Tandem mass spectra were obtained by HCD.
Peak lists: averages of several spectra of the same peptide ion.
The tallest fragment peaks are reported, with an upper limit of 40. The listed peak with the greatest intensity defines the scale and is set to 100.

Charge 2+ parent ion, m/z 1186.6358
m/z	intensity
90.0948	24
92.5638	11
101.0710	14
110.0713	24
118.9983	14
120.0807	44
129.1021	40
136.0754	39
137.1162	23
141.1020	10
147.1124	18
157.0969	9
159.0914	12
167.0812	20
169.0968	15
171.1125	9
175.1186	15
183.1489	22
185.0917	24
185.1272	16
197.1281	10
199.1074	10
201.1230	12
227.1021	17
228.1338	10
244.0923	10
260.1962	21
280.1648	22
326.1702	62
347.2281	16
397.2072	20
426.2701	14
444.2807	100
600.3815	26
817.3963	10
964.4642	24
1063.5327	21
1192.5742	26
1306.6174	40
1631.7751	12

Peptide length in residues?
21 amino acid residues.

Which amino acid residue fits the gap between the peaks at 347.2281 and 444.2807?
Measured gap 97.0526 versus residue mass 97.0528: a match to proline (P).

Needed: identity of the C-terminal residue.
Residue: lysine (K).

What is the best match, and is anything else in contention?
RINTQCTFVENPLDALIPSLK
Posterior probability: 99%
Also possible: -

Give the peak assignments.
147.11 y1
260.20 y2
347.23 y3
444.28 y4
817.40 b7
964.46 b8
1063.53 b9
1192.57 b10
1306.62 b11
1631.78 b14
129.10 y1-H2O
426.27 y4-H2O
326.17 int PLD
397.21 int PLDA
101.07 Imm-Q
120.08 Imm-F

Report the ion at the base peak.
At m/z 444.2807: y4, corresponding to the last 4 residues (PSLK), charge 1+.

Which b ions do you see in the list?
b7, b8, b9, b10, b11 and b14.